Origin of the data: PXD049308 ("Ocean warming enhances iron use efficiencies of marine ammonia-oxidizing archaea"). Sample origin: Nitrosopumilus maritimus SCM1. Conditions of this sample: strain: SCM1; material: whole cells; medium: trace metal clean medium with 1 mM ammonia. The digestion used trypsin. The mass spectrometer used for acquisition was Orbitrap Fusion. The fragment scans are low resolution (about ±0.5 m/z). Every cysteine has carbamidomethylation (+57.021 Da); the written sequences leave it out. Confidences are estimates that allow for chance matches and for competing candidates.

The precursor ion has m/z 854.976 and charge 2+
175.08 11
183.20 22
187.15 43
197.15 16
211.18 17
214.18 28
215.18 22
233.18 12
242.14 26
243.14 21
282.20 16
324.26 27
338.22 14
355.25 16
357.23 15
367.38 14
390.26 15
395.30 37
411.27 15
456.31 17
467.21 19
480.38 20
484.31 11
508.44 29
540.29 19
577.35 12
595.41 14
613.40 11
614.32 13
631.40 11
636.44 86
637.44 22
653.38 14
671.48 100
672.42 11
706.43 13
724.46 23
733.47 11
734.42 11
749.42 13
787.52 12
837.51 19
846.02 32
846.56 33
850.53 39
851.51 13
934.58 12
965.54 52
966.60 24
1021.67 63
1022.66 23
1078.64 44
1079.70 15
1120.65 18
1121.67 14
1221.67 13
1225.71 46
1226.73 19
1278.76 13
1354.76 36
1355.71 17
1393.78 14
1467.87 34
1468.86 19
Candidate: QIIEFLDTIPNHLR [confident, 99%]
Mods: none
Chemical formula: C78H125N21O22
Explained intensity: 48%
Cleavages seen: 9 of 13
From protein: Endonuclease GajA/Old nuclease/RecF-like AAA domain-containing protein (Nmar_1398, A9A3N2)
Residues: 136-149
Measured neutral mass: 1707.937 Da
Residues whose order the peaks leave open: Q1-I2, P10-L13
What each peak is: y1 = 175.08, a2 = 214.18, b2 = 242.14, b3-NH3 = 338.22, b3 = 355.25, a4 = 456.31, b4-NH3 = 467.21, b4 = 484.31, b5-H2O = 613.40, b5-NH3 = 614.32, b5 = 631.40, y5 = 636.44, y5 isotope = 637.44, y12 2+ = 734.42, y6 = 749.42, prec-H2O 2+ = 846.02, y7 = 850.53, y7 isotope = 851.51, y8 = 965.54, y8 isotope = 966.60, y9 = 1078.64, y9 isotope = 1079.70, y10 = 1225.71, y10 isotope = 1226.73, y11 = 1354.76, y11 isotope = 1355.71, a12 = 1393.78, y12 = 1467.87, y12 isotope = 1468.86